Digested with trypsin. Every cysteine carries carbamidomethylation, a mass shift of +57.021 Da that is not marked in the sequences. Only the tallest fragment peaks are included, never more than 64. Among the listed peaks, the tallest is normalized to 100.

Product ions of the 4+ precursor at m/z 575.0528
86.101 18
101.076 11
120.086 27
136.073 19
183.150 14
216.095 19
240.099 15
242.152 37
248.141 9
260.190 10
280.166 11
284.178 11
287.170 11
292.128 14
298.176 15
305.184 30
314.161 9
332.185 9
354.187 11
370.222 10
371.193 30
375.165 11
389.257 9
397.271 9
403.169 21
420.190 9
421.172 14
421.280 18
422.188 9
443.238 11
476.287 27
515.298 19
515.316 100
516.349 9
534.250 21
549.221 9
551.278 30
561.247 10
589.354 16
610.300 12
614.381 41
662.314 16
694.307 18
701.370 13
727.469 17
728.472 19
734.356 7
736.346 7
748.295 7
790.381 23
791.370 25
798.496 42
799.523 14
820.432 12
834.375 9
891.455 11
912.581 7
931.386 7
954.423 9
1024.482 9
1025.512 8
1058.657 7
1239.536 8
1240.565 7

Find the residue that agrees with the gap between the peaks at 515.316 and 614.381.
Taking the difference yields 99.065, in agreement with valine (V), residue mass 99.068.

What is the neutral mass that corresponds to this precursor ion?
The neutral mass is 2296.182 Da, from (m/z − 1.00728) × 4.

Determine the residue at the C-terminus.
Lysine (K)

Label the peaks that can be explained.
y3 = 305.18, y5 = 515.32, y6 = 614.38, y7 = 727.47, y8 = 798.50, y10 = 1058.66, b2 = 242.15, b3 = 371.19, b4 = 534.25, b5 = 662.31, b6 = 790.38, b8 = 1024.48, y3-H2O = 287.17, internal PLS-H2O = 280.17, internal PLS = 298.18, internal YQQ = 420.19, internal QEY = 421.17, imm Y = 136.07

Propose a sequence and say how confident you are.
1. LQEYQQYASQFLALVPLSAK (confident, 99%)